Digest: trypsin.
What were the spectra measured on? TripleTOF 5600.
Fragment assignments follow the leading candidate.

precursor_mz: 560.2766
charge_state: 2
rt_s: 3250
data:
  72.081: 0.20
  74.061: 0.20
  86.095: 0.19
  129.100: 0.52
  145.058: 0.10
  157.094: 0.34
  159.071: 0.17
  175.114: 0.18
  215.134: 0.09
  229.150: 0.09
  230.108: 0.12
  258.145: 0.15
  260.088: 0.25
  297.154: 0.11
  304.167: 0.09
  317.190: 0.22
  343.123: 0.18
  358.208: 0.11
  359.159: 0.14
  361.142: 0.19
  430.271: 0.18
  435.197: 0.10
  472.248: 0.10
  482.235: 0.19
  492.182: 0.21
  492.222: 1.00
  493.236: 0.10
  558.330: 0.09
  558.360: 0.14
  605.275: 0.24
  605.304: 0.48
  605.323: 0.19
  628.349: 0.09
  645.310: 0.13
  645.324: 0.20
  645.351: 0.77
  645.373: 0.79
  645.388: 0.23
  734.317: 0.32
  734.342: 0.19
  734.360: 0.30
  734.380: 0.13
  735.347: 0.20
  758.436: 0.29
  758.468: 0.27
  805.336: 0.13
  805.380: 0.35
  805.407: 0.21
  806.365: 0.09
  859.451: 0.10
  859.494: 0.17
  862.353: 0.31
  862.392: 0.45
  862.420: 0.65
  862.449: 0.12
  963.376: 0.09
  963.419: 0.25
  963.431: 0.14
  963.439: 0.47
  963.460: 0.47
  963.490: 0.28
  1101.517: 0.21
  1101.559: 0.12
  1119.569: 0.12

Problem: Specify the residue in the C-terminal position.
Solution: That is arginine (R).

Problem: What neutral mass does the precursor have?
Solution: The value is 1118.539 Da, the product of (m/z − 1.00728) and 2.

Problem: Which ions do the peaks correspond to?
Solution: y(1) 175.114, y(2) 304.167, y(3) 435.197, y(4) 492.222, y(5) 605.304, y(6) 734.342, y(7) 805.380, y(8) 862.420, y(9) 963.460, y(9)^2 482.235, b(2) 157.094, b(3) 258.145, b(7) 628.349, y(6)-NH3^2 359.159, b(4)-H2O 297.154, a(2) 129.100, Imm-V 72.081, Imm-T 74.061, Imm-L/I 86.095

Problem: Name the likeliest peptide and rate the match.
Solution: GVTGAELGMER
Estimated confidence: 99%
Probably mixed in: SGDTLSQIAAR/2 at m/z 559.79, with b(2) 145.058, b(3) 260.088, y(3) 317.190, y(4) 430.271, y(5) 558.330, y(6) 645.373, y(8) 859.494